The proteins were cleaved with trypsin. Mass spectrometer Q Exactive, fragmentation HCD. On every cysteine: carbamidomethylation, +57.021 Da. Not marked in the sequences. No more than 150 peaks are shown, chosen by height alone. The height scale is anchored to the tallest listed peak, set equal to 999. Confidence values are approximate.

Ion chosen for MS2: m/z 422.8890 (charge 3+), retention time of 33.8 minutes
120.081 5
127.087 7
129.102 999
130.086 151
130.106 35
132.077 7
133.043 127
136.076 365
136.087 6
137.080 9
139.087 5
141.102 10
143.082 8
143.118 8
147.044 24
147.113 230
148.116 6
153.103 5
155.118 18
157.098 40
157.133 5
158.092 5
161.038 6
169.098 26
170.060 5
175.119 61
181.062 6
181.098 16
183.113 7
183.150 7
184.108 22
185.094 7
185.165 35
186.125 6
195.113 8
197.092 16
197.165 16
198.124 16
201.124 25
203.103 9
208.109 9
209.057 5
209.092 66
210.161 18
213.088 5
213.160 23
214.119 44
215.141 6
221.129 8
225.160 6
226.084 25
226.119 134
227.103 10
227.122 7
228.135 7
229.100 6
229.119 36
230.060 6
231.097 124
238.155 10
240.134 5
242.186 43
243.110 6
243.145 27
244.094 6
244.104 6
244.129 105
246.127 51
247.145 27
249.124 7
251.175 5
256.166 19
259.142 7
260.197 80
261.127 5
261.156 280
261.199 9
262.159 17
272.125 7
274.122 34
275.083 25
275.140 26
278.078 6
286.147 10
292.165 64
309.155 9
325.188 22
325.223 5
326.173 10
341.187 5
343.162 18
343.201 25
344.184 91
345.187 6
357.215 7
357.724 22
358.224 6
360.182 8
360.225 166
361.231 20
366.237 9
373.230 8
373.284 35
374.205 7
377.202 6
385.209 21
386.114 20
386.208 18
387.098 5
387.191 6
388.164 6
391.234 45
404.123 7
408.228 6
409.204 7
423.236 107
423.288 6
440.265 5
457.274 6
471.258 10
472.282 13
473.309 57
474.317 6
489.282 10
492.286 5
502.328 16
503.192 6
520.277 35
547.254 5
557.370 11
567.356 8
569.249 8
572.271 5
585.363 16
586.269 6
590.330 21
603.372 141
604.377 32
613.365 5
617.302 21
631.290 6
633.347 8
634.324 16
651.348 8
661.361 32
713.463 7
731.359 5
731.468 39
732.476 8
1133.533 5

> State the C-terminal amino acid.
Lysine, symbol K.

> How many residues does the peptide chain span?
10 residues.

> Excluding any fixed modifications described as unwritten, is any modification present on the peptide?
Negative.

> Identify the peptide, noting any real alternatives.
* YKVENCLVNK [0.99]

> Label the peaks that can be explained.
147.113 → y1
261.156 → y2
360.225 → y3
473.309 → y4
292.165 → b2
391.234 → b3
520.277 → b4
634.324 → b5
129.102 → y1-H2O
130.086 → y1-NH3
243.145 → y2-H2O
244.129 → y2-NH3
343.201 → y3-NH3
275.140 → b2-NH3
374.205 → b3-NH3
492.286 → a4
343.162 → int(VEN)
357.215 → int(KVE)
386.114 → int(ENC-H2O)
388.164 → int(NCL)
404.123 → int(ENC)
471.258 → int(KVEN)
503.192 → int(VENC)
133.043 → imm. C(cam)
136.076 → imm. Y
130.106 → y1-H2O 13C
137.080 → imm. Y 13C
148.116 → y1 13C
262.159 → y2 13C
361.231 → y3 13C
474.317 → y4 13C

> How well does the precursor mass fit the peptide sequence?
By calculation the m/z is 422.8885, which means an error of +1.1 ppm.

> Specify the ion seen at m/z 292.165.
That's b2 at m/z 292.165, in other words the first 2 residues (YK), charge 1+.